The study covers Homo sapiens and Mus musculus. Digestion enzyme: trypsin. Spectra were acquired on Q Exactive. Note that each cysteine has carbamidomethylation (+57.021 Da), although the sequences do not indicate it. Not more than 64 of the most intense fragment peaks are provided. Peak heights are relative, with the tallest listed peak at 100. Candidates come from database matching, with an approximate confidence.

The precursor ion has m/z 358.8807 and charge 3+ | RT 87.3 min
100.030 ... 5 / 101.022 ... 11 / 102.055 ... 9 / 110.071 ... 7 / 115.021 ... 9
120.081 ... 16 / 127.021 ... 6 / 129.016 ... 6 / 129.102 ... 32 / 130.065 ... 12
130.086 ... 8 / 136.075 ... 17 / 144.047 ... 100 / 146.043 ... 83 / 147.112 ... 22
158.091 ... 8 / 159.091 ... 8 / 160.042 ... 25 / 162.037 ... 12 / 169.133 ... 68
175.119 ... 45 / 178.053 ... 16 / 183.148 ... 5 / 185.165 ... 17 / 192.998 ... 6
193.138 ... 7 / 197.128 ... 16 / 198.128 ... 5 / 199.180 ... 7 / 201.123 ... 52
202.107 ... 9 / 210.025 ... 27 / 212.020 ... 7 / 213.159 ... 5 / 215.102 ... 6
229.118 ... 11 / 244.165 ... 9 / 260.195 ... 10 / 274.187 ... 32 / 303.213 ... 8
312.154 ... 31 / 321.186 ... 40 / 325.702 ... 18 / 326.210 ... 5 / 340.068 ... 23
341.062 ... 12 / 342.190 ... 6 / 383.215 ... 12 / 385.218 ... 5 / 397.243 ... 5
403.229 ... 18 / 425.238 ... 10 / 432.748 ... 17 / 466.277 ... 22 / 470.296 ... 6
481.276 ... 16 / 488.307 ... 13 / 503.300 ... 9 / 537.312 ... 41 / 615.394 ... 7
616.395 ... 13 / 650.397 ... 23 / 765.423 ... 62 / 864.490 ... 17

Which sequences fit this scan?
LPVDIAYKR (confidence 0.99)

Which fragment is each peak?
136.075: Y immonium
158.091: y1-NH3
175.119: y1
183.148: a2
303.213: y2
312.154: internal PVD
321.186: y8³⁺
325.702: y5²⁺
383.215: y6²⁺
397.243: a4
425.238: b4
432.748: y7²⁺
466.277: y3
481.276: y8²⁺
537.312: y4
650.397: y5
765.423: y6
864.490: y7